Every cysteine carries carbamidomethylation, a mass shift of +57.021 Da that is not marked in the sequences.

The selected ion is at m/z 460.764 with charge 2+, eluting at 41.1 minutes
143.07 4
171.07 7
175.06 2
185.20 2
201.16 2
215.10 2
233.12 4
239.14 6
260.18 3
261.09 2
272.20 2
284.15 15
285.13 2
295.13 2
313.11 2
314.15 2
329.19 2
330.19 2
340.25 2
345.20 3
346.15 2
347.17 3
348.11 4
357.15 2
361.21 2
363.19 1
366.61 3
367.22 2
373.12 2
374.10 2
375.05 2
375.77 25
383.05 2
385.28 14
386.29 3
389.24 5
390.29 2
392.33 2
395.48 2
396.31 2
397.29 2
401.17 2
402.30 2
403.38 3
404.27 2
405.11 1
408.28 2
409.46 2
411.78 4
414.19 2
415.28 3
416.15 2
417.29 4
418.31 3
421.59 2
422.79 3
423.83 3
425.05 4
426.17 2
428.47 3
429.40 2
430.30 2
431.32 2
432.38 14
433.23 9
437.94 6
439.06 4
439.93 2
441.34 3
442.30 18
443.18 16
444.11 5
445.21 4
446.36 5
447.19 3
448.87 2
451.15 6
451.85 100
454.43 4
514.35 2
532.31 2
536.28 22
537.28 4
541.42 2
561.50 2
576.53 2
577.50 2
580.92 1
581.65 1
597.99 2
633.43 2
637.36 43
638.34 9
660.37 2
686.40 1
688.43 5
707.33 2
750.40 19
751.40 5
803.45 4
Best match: GLLTFRDV
Est. probability: 0.75
Close rivals: LGLTFDRV (0.25)
More than one sequence is compatible with the scan.
Interpreted peaks under the best match: 143.07 is a2 | 171.07 is b2 | 215.10 is y2-18 | 233.12 is y2 | 284.15 is b3 | 367.22 is b4-18 | 375.77 is y6^2+ | 385.28 is b4 | 386.29 is b4 iso1 | 389.24 is y3 | 432.38 is y7^2+ | 451.85 is p-18^2+ | 514.35 is b5-18 | 532.31 is b5 | 536.28 is y4 | 537.28 is y4 iso1 | 637.36 is y5 | 638.34 is y5 iso1 | 688.43 is b6 | 750.40 is y6 | 751.40 is y6 iso1 | 803.45 is b7

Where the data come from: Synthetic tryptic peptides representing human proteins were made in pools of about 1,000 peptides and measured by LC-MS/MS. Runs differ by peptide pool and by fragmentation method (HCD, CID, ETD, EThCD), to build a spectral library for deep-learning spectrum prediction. Recorded for this sample: run type: standard; material: synthetic tryptic peptide pool. Recorded with CID fragmentation (instrument: Orbitrap Fusion ETD). The fragment scans are low resolution (about ±0.5 m/z). Source: synthetic peptides.